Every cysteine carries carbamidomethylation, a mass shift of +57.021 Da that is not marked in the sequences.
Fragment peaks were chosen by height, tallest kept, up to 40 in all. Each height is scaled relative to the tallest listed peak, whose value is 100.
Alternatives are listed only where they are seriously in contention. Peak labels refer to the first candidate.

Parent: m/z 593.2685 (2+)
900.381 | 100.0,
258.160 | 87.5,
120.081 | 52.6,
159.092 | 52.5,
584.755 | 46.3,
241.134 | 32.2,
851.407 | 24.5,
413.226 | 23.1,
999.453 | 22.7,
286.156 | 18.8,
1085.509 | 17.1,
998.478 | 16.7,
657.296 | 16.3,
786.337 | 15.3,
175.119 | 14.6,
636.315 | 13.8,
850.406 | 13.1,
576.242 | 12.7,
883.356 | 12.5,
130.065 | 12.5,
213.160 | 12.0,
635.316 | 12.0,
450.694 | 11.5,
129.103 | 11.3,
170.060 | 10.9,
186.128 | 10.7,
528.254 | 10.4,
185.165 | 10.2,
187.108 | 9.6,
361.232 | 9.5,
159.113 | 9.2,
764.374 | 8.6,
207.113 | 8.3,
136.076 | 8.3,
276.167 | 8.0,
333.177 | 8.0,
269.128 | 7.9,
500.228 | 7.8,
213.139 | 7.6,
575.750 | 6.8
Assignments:
y1: 175.119
y2: 276.167
y3: 413.226
y4: 528.254
y5: 657.296
y6: 786.337
y7: 900.381
y7^2+: 450.694
y8: 999.453
y8^2+: 500.228
b2: 286.156
y7-17: 883.356
a2: 258.160
precursor-17^2+: 584.755
imm(W): 159.092
Best hit: WVNEEDHTR
Confidence in the match: confident
Alternatives: none in contention
Precursor error: +1.2 ppm | Protein match: Creatine kinase U-type, mitochondrial (Ckmt1, P30275) | Residues: 262-270 | Species: Mus musculus | Cleavage: one end was not made by the enzyme | Order not shown by the fragments: none

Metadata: The sample was taken from Mus musculus. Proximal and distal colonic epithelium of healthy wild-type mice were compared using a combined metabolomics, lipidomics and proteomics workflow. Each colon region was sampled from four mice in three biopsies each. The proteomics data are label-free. Sample conditions: genotype: wild type; health: healthy. The digestion used trypsin. Measured on Q Exactive HF-X (HCD).